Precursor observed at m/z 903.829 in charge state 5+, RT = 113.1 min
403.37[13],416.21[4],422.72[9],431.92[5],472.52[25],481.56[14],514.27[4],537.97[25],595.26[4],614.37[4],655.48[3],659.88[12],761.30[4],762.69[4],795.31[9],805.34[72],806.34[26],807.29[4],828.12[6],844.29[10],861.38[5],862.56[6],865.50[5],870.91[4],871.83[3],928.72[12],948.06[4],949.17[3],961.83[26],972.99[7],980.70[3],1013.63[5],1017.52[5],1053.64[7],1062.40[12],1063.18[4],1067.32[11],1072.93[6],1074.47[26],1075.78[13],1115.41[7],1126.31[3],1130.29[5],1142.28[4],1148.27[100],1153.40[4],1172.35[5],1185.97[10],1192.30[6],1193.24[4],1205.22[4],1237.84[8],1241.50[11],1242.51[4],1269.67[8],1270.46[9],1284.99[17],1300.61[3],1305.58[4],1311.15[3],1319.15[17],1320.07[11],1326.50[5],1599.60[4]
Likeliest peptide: [+229.1629]-SVPTFTVIPEGPRS[+79.9663]PS[+79.9663]PLMVVDNEEEPMEGVPLEQYR
Confidence in the match: almost certain, 98%
PTMs: a TMT 6/10/11-plex tag on the N-terminus, phosphorylation on S14 and phosphorylation on S16; Chemical formula: C190[13C]4H307N46[15N]O68P2S2; Bonds covered: 7 of 36; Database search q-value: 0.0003; Order not fixed by the main ion series: S1-T6, P9-S16, P17-M19, V20-E26, P27-V31, P32-R37
Peak annotations: 403.37 = y6 2+, 481.56 = y8 2+ or b7 2+, 805.34 = y6, 862.56 = b6, 961.83 = y8 or b7, 972.99 = b16-H3PO4 2+, 1067.32 = y18 2+, 1148.27 = y29 3+, 1185.97 = y30 3+, 1192.30 = b19 2+, 1237.84 = y21 2+, 1319.15 = y11, 1320.07 = y11 iso1

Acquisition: The origin of the sample is Homo sapiens. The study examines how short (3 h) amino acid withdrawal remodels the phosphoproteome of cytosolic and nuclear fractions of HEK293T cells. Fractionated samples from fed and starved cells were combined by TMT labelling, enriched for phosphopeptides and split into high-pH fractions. Peptides were generated by digestion with trypsin. Mass spectrometer: Orbitrap Fusion Lumos. Fragmentation method: CID. Fragment masses are of low resolution, good to about 0.5 m/z.